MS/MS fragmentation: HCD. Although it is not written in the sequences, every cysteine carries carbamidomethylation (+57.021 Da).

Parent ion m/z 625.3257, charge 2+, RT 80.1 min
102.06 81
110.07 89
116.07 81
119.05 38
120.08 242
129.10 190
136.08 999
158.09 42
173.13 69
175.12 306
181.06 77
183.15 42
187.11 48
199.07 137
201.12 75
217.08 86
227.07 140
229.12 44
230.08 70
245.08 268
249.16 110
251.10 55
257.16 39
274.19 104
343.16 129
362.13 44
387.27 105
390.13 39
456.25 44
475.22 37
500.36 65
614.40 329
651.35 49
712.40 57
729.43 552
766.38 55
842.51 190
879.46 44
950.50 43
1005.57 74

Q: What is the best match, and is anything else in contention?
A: EDYIDNLLVR
Reliability: almost certain, 99%
Competing matches: n/a

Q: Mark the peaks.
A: a1 = 102.06; immonium Y = 136.08; y1-NH3 = 158.09; y1 = 175.12; int(ID-CO) = 201.12; a2 = 217.08; b2-H2O = 227.07; int(ID) = 229.12; int(DN) = 230.08; b2 = 245.08; y2-NH3 = 257.16; y2 = 274.19; int(IDN) = 343.16; y3 = 387.27; b3-H2O = 390.13; int(IDNL) = 456.25; y4 = 500.36; y5 = 614.40; y6-NH3 = 712.40; y6 = 729.43; y7 = 842.51; y8 = 1005.57

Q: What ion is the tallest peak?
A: m/z 136.08 represents immonium Y, namely the immonium ion of tyrosine.

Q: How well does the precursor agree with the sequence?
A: The calculated m/z is 625.3248, so the error is +1.5 ppm.